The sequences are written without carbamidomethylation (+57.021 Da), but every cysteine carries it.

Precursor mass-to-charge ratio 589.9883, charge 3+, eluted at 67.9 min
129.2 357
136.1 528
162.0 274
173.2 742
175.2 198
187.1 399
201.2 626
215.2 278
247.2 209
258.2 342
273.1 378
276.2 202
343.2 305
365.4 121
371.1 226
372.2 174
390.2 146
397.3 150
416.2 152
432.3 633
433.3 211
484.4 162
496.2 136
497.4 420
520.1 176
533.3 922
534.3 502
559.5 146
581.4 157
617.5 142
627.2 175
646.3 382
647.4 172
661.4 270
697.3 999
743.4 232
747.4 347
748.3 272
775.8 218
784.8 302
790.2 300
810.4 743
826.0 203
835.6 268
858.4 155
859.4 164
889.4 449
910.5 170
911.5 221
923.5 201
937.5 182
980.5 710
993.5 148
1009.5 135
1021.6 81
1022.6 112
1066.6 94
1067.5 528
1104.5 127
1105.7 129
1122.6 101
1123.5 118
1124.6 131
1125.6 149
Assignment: VTVTDKDVYTLTGVTR 99%
Modified residues: none; Formula: C77H130N20O27; Theoretical neutral mass: 1766.9414 Da; Mass error: +0.9 ppm; Intensity explained: 40%; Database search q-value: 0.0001; Protein: CD166 antigen homolog A (alcama, Q90460)
Explained peaks:
136.1,imm. Y
173.2,a2
175.2,y1
201.2,b2
276.2,y2
432.3,y4
433.3,y4 13C
533.3,y5
627.2,y11++ or b6-NH3
646.3,y6
647.4,y6 13C
697.3,b13++
747.4,y7
784.8,y14++
826.0,y15-H2O++
858.4,b8
910.5,y8
1009.5,y9
1021.6,b9
1122.6,b10
1124.6,y10

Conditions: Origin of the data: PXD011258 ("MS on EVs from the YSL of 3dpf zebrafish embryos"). Sample organism: Danio rerio. Recorded for this sample: material: extracellular vesicles. Enzyme used for proteolysis: trypsin. The peptide ions were fragmented by HCD; the mass spectrometer was LTQ Orbitrap. Fragment masses are of low resolution, good to about 0.5 m/z.